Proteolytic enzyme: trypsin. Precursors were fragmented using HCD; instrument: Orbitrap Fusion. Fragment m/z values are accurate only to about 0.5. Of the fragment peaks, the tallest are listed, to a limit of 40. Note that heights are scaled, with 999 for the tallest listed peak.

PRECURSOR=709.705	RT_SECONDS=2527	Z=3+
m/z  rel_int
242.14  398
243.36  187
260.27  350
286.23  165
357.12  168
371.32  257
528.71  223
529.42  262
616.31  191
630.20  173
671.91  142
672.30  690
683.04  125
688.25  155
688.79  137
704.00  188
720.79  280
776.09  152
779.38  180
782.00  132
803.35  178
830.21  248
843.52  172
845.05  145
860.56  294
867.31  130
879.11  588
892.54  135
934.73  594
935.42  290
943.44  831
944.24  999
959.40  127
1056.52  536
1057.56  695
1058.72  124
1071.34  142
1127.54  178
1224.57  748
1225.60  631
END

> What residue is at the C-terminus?
Lysine (K)

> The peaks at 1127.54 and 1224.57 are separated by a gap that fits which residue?
The gap comes to 97.03. The residue that fits is proline (P), residue mass 97.05.

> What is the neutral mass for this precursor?
2126.093 Da, calculated as (m/z − 1.00728) × 3.

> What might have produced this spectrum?
LKEAMDSKPAPVEDNLELK
How sure: secure, 99%

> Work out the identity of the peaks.
  242.14 b2
  260.27 y2
  528.71 y9++
  616.31 y5
  672.30 y18+++
  688.25 b6
  704.00 prec-H2O+++
  720.79 y13++
  843.52 y15++
  879.11 y16++
  934.73 b17++
  943.44 y17++
  959.40 y8
  1056.52 y9
  1127.54 y10
  1224.57 y11
  1225.60 y11 isotope